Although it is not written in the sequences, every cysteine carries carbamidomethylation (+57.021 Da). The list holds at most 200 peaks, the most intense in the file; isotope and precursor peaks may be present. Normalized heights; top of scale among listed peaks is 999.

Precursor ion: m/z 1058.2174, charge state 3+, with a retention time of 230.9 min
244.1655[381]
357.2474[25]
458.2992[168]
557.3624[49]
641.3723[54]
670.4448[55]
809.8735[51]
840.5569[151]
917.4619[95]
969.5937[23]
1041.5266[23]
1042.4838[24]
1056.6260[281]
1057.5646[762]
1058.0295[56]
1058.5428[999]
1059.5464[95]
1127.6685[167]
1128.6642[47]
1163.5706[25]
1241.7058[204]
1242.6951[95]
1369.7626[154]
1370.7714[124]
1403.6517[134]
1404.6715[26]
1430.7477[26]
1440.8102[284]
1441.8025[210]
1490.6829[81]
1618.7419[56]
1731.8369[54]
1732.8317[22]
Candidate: AKFMGPEGVGNDSISQIAQNASEGLLVTLPK via the M+1 peak (90%)
Fragment matches: y2 = 244.1655; y3 = 357.2474; y4 = 458.2992; y5 = 557.3624; y6 = 670.4448; b16^2 = 809.8735; y8 = 840.5569; b9 = 917.4619; y9 = 969.5937; y11 = 1127.6685; y11 13C = 1128.6642; y12 = 1241.7058; y13 = 1369.7626; y13 13C = 1370.7714; b14 = 1403.6517; y14 = 1440.8102; y14 13C = 1441.8025; b15 = 1490.6829; b16 = 1618.7419; b17 = 1731.8369; b17 13C = 1732.8317

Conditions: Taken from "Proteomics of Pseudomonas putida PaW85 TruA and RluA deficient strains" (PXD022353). The origin of the sample is Pseudomonas putida KT2440. Sample details: strain: PaW85 (KT2440 isogenic); material: whole cells; genotype: truA deletion; medium: M9 glucose + casamino acids; time: mid-log phase. Digest: trypsin. The spectra were recorded on LTQ Orbitrap XL.